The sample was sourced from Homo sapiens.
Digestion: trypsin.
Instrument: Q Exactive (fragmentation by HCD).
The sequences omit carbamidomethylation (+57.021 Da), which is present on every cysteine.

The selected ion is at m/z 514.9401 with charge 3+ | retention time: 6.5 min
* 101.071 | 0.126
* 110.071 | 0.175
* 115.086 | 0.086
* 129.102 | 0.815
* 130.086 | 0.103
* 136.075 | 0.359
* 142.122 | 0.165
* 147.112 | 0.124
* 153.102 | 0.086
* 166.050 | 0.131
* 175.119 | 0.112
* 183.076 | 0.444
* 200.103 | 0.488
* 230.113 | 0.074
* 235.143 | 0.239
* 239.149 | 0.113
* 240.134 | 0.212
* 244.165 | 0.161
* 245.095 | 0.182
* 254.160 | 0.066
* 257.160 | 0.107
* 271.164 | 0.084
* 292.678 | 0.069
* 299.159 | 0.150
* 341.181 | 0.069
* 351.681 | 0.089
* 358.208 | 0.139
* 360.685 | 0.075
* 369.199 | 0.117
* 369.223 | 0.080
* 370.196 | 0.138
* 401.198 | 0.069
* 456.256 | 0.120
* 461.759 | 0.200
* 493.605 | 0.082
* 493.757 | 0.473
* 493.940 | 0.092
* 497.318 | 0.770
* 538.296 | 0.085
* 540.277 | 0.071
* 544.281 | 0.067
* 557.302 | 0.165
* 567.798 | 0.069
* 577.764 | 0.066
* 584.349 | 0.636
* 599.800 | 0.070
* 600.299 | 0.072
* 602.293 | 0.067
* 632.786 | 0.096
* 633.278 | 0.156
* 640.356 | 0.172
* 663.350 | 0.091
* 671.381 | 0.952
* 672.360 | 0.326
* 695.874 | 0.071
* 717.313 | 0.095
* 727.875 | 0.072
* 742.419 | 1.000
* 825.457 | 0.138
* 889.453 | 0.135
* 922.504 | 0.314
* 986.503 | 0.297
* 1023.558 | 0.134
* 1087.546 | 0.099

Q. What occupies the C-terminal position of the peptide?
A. Lysine [K].

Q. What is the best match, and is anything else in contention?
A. AQKQTPM(ox)ASSPRPK (very strong, 99%)

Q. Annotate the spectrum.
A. 101.071 Q immonium; 129.102 y1-H2O; 130.086 y1-NH3; 147.112 y1; 183.076 b2-NH3; 200.103 b2; 230.113 internal QT; 244.165 y2; 245.095 internal PM(ox); 254.160 internal PR; 257.160 internal QK; 292.678 y5^2; 358.208 internal KQT; 401.198 b7^2; 456.256 b4; 461.759 y9-CH4SO^2; 493.605 parent-CH4SO^3; 493.757 y9^2; 493.940 parent-CH4SO^3 13C; 497.318 y4; 540.277 b5-NH3; 544.281 y10^2; 557.302 b5; 584.349 y5; 599.800 y11-NH3^2; 600.299 y11-NH3^2 13C; 640.356 y12-CH4SO^2; 663.350 y12-H2O^2; 671.381 y6; 672.360 y12^2; 727.875 y13-NH3^2; 742.419 y7; 825.457 y8-CH4SO; 889.453 y8; 922.504 y9-CH4SO; 986.503 y9; 1023.558 y10-CH4SO; 1087.546 y10

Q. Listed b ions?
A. b2, b4, b5 and b7.

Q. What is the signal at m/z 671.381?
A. For m/z 671.381, the assignment is y6: the last 6 residues (SSPRPK), charge 1+.

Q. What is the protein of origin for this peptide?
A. Heterochromatin protein 1-binding protein 3 (HP1BP3, Q5SSJ5), residues 147 to 160.

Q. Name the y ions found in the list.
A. y1, y2, y4, y5, y6, y7, y8, y9, y10 and y12.